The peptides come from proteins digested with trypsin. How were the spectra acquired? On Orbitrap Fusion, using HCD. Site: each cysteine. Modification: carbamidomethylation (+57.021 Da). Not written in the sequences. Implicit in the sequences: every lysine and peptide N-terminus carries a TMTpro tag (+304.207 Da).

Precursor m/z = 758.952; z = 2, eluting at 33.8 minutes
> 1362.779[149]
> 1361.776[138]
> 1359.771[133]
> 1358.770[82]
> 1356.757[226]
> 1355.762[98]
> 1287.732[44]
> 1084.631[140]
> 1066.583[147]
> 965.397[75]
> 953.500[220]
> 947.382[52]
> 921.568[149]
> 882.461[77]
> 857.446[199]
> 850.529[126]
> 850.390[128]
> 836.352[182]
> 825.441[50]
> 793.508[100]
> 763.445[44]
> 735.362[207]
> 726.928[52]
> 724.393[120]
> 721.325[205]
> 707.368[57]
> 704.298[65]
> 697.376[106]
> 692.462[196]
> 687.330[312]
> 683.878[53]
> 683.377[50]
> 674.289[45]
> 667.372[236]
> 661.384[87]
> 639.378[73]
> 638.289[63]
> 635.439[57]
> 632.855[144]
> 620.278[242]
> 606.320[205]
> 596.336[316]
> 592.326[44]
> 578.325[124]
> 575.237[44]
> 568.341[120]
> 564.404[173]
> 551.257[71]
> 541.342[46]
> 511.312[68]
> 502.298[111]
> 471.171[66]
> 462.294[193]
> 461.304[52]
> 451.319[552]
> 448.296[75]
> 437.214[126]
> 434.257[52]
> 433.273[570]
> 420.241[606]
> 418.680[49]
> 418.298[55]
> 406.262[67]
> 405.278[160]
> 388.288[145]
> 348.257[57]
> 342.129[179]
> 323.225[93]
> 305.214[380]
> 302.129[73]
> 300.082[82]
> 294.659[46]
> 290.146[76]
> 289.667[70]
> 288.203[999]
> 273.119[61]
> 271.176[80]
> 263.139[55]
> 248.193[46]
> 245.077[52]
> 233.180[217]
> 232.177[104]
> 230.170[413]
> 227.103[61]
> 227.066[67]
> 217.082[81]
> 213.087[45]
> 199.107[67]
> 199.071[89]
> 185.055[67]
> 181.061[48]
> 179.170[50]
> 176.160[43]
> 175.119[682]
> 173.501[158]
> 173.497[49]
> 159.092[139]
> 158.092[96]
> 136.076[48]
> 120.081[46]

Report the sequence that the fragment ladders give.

Precursor: m/z 758.952; charge: 2+; neutral mass: 1515.889 Da.

The y series goes from the C-terminus, and its starting value is water plus a proton (19.018):
y1 451.319: +432.301 = K(+304.21)
y2 564.404: +113.085 = L/I
y3 635.439: +71.035 = A
y4 692.462: +57.023 = G
y5 793.508: +101.046 = T
y6 850.529: +57.021 = G
y7 921.568: +71.039 = A
y8 1084.631: +163.063 = Y
How far from the last y ion to MH+? 432.27 = Q with the terminal +304.21

Start at 1.007 (a proton) and follow the b series from the N-terminus:
b1 433.273: +432.266 = Q with the terminal +304.21
b2 596.336: +163.063 = Y
b3 667.372: +71.036 = A
b4 724.393: +57.021 = G
b5 825.441: +101.048 = T
b6 882.461: +57.020 = G
b7 953.500: +71.039 = A
b8 1066.583: +113.083 = L/I
From the last b ion to the whole peptide (MH+ - H2O): 432.30 = K(+304.21)

Peptide: QYAGTGALK | calculated mass: 1515.891 Da. Note that the steps do not separate L from I.

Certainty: confident
Fragment ions: Y immonium at 136.076, cleaved tag at 305.214, a1 at 405.278, b1 at 433.273, y1 at 451.319, y2 at 564.404, a2 at 568.341, b2-H2O at 578.325, b2 at 596.336, y3 at 635.439, a3 at 639.378, b3 at 667.372, y4 at 692.462, b4-NH3 at 707.368, b4 at 724.393, y5 at 793.508, b5 at 825.441, y6 at 850.529, b6 at 882.461, y7 at 921.568, b7 at 953.500, b8 at 1066.583, y8 at 1084.631